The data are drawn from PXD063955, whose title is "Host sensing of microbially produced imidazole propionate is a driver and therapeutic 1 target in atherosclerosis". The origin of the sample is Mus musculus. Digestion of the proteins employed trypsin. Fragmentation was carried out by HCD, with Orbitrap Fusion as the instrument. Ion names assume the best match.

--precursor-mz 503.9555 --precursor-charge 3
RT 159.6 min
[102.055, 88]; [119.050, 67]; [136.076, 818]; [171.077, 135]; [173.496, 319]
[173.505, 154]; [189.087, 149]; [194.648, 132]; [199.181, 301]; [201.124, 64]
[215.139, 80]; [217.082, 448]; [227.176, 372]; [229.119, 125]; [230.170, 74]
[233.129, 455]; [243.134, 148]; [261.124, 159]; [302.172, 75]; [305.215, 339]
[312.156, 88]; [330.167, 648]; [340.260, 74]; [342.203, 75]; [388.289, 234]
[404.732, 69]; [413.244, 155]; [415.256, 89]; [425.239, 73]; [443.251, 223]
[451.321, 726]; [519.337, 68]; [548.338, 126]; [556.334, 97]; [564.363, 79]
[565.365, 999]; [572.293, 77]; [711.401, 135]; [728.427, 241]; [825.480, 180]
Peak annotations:
y1 +K[TMTpro]	451.321
y2 +N	565.365
y3 +Y	728.427
y4 +P	825.480
y4++	413.244
b2 +TD	217.082
b3 +L	330.167
b4 +L	443.251
b5 +L	556.334
y2-NH3	548.338
y3-NH3	711.401
y4-NH3++	404.732
b3-H2O	312.156
b4-H2O	425.239
a2	189.087
a3	302.172
a4	415.256
int. LL-CO	199.181
int. DL-CO	201.124
int. LE-CO	215.139
int. LL	227.176
int. DL	229.119
int. PY-CO	233.129
int. LE	243.134
int. PY	261.124
int. LLL	340.260
int. DLL	342.203
immonium E	102.055
immonium Y	136.076
tag ion	305.215
Peptide candidates: {"TDLLLEPYNK[TMTpro]": 0.99}
Mods: a TMTpro tag on K10
Elemental formula: C63[13C]7H113N13[15N]2O21
Share of listed intensity explained: 85%
Source protein: Myosin-9 (Myh9, Q8VDD5)
Species: Mus musculus